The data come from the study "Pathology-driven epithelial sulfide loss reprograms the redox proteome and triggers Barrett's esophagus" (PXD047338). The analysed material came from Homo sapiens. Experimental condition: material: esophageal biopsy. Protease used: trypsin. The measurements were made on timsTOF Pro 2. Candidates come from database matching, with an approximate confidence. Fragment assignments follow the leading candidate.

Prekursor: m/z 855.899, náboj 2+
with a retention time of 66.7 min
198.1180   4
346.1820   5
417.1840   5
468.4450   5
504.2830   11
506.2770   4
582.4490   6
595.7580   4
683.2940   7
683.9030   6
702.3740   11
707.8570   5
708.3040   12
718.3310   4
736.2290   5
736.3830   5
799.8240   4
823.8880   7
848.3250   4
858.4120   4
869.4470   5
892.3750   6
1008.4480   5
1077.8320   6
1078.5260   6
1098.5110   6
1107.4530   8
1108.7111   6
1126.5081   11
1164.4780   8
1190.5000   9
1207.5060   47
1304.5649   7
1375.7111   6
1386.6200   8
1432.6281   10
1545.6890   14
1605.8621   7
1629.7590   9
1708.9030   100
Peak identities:
m/z 1207.5060: b11
m/z 1545.6890: b14
m/z 708.3040: b13-NH3^2
m/z 504.2830: y4
m/z 1432.6281: b13
m/z 1190.5000: b11-NH3
m/z 823.8880: prec-CH4SO^2
m/z 1304.5649: b12
m/z 417.1840: b7^2
m/z 595.7580: b11-NH3^2
m/z 718.3310: b6
Top candidate: KIEEAM[Oxidation]DGSETPQLF
Chance of being right: 60%
Observed mass: 1709.783 Da